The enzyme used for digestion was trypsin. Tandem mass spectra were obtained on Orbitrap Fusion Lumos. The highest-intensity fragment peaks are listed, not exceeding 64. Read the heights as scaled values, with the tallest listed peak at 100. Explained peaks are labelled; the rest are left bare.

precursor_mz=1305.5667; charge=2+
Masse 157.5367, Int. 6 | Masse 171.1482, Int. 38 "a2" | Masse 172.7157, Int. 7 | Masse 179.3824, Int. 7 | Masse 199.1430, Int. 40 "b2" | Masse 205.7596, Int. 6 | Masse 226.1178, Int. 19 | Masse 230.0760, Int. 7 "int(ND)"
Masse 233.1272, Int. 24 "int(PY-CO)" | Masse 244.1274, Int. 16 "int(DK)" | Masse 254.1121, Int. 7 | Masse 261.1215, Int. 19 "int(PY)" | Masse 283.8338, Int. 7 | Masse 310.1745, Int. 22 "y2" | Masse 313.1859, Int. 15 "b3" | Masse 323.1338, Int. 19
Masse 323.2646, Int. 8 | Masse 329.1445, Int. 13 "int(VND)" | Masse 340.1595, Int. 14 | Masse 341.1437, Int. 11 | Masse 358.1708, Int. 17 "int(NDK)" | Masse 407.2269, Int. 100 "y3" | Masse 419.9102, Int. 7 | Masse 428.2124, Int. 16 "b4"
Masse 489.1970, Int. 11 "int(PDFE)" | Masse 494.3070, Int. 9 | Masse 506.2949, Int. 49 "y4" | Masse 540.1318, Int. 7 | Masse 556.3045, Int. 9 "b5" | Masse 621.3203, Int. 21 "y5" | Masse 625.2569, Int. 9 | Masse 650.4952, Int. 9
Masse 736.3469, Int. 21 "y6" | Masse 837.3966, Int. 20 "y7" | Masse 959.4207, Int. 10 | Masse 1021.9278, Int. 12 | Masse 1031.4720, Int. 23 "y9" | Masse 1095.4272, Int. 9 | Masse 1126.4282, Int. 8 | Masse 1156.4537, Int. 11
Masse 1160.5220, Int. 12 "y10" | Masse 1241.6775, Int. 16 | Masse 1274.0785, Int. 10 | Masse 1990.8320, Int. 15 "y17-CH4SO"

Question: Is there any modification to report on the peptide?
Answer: Yes, as follows: carbamidomethylation on C10 and oxidation on M11.

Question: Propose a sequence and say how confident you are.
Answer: VVNDKPDFEC[Carbamidomethyl]M[Oxidation]VEGHTDDVPYK
Est. probability: 0.99